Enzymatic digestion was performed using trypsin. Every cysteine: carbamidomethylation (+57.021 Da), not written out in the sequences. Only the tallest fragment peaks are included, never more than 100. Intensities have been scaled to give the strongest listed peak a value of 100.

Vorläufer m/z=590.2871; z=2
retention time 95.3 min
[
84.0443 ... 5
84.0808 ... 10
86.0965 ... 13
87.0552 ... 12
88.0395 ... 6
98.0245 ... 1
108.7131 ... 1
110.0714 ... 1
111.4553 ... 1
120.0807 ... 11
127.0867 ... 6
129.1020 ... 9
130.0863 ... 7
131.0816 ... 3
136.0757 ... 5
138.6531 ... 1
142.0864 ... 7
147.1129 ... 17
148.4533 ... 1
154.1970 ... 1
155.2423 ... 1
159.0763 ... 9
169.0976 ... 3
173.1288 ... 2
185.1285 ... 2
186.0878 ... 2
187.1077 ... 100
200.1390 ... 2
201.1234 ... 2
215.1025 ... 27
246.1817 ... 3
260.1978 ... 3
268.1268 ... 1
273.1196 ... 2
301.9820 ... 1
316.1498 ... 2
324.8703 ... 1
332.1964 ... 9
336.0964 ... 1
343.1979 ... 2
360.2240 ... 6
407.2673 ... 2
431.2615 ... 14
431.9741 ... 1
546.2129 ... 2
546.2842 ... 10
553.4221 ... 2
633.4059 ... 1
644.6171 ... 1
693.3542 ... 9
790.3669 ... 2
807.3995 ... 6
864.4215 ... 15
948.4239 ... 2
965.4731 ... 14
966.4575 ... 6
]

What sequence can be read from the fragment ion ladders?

The precursor ion (m/z 590.2871, charge 2+) has a neutral mass of 1178.560 Da.

We read the y series from the C-terminus, starting from water plus a proton (19.018):
y1 147.1129: +128.0951 = K
y2 246.1817: +99.0688 = V
y3 360.2240: +114.0423 = N
y4 431.2615: +71.0375 = A
y5 546.2842: +115.0227 = tentatively D
y6 693.3542: +147.0700 = F
y7 807.3995: +114.0453 = N
y8 864.4215: +57.0220 = G
y9 965.4731: +101.0516 = T
Final y -> MH+: 214.09 = a gap that may be D + V (this step gives no order)

b ladder from the N-terminus, baseline proton = 1.007:
b2 215.1025: +214.0952 = a gap that may be D + V (this step gives no order)
b3 316.1498: +101.0473 = T

Reading, N- to C-terminus: [gap 214.0952]TGNF[gap 115.0227]ANVK (unresolved stretches are given as masses).

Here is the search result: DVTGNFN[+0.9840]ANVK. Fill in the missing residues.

214.0952 Da is DV, whose residues add up to 214.095.
115.0227 Da is N[+0.9840], whose residues add up to 115.027.
Calculated mass 1178.557 Da; observed 1178.560 Da.

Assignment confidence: 99%
Assigned peaks:
a2	187.11
b2	215.10
y1	147.11
y8	864.42
y4	431.26
y9	965.47
imm(N)	87.06
imm(F)	120.08
imm(K-NH3)	84.08
y5	546.28
y1-H2O	129.10
y6	693.35
int(TG)	159.08
y1-NH3	130.09
a1	88.04
y7	807.40
y3	360.22
int(TG-CO)	131.08
y2	246.18
y7-NH3	790.37
int(TGN)	273.12
y3-NH3	343.20
b3	316.15
int(AN)	186.09
int(VT)	201.12
int(VT-CO)	173.13